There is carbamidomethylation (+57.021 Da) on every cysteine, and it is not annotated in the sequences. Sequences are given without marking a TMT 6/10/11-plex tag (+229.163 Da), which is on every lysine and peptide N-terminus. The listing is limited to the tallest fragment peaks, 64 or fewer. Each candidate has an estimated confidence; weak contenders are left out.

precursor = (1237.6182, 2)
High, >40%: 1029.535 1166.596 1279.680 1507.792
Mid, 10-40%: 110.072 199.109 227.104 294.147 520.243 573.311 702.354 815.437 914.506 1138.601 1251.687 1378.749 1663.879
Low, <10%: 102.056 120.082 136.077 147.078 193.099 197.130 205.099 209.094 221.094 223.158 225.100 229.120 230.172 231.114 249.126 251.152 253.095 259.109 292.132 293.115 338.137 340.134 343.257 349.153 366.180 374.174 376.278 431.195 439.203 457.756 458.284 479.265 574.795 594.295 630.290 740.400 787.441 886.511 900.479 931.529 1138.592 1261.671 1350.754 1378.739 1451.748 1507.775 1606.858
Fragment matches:
immonium E	102.056
immonium H	110.072
immonium F	120.082
immonium Y	136.077
y2	147.078
internal GY-CO	193.099
internal PE-CO	199.109
internal FG	205.099
internal PE-H2O	209.094
internal GY	221.094
internal HL-CO	223.158
internal DH-CO	225.100
internal PE	227.104
internal VE	229.120
cleaved tag	230.172
internal HL	251.152
internal DH	253.095
internal YQ	292.132
y3	294.147
b1	343.257
internal GYQ	349.153
internal DHL	366.180
internal PEF	374.174
internal PEFG	431.195
b2	458.284
internal HLVE	479.265
y5	520.243
b3	573.311
y6-H2O	630.290
b4	702.354
a5	787.441
b5	815.437
a6	886.511
b6	914.506
b7	1029.535
a8	1138.601
b8	1166.596
a9	1251.687
b9-H2O	1261.671
b9	1279.680
a10	1350.754
b10	1378.739
b11	1507.792
b12	1606.858
b13	1663.879
Rank 1: LDDELVDHLVEVGYQPEFGA (prob. 99%)
Modifications: only the fixed ones
Formula: C109[13C]4H169N24[15N]O37
Calculated mass: 2473.2216 Da
Precursor error: +0.1 ppm
Explained intensity: 88%
Cleavages seen: 16 of 19
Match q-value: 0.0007
Protein match: ATP-dependent Clp protease ATP-binding subunit (clpC2, Q0K1F3)
Observed mass: 2473.222 Da
Residues whose order the peaks leave open: Y14-Q15, P16-E17, G19-A20

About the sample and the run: Species: Cupriavidus necator H16. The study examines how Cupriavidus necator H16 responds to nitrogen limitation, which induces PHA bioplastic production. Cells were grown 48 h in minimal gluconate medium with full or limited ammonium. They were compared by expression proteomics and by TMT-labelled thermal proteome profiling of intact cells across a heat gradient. The proteins were cleaved with trypsin. Spectrometer: Q Exactive. Charge deconvolution was applied to those fragments whose charge was readable.